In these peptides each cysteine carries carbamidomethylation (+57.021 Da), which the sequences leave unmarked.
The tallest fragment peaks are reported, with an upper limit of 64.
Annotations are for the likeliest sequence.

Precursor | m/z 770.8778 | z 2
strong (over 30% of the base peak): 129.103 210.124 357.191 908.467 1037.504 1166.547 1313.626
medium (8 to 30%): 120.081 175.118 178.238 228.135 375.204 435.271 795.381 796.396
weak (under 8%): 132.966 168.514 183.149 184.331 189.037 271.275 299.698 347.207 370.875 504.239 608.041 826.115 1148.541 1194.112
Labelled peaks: 175.118 -> y1, 435.271 -> y3, 795.381 -> y6, 908.467 -> y7, 1037.504 -> y8, 1166.547 -> y9, 1313.626 -> y10, 228.135 -> b2, 375.204 -> b3, 504.239 -> b4, 1148.541 -> y9-18, 210.124 -> b2-18, 357.191 -> b3-18, 347.207 -> a3, 120.081 -> imm(F)
Peptide call: (fo)-AKFEELNMDLFR, 0.90
Mods: formylation on the N-terminus
Formula: C69H105N17O21S
Calculated monoisotopic mass: 1539.7392 Da
Mass error: +1.2 ppm
Bond coverage: 7 of 11
Precursor neutral mass: 1539.741 Da

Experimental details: Organisms in this study: Spodoptera frugiperda and Trichoplusia ni. Recorded for this sample: strain: High Five; material: cells; extract: tryptic peptides, high pH reversed-phase prefractionated; method: MaxQuant Andromeda peak list, HCD FTMS. Cleaved with trypsin. Peaks come from MaxQuant's processed lists, in which most multiply charged fragments are given as 1+.